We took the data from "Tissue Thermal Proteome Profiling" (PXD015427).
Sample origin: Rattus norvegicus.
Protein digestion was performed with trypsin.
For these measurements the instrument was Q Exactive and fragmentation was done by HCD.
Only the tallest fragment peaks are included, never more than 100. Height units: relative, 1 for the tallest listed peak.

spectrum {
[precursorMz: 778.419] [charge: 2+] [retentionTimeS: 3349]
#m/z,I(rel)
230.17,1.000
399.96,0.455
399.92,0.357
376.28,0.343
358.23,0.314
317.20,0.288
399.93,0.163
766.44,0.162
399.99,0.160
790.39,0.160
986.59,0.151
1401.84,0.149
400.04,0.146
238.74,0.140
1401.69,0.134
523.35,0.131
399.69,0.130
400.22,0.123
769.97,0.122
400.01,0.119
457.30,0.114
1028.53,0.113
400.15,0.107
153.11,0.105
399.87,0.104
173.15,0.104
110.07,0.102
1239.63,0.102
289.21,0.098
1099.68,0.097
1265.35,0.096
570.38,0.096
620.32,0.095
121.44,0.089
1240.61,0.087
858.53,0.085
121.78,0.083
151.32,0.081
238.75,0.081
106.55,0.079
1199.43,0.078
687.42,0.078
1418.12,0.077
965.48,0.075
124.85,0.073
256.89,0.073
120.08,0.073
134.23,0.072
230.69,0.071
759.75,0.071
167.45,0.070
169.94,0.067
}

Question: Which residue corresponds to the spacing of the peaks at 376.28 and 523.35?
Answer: The difference is 147.07, which corresponds to phenylalanine (F), residue mass 147.07.

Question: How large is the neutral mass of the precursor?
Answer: The value is 1554.823 Da, the product of (m/z − 1.00728) and 2.

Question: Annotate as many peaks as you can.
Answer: 376.28 y1, 523.35 y2, 766.44 y4, 1028.53 y6, 1239.63 y8, 620.32 y8++, 317.20 b1, 790.39 b5, 289.21 a1, 120.08 imm(F), 230.17 tag ion

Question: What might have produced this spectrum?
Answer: [TMT6plex]-SPNFDGWFK[TMT6plex] 0.98

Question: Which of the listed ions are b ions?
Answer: b1 and b5.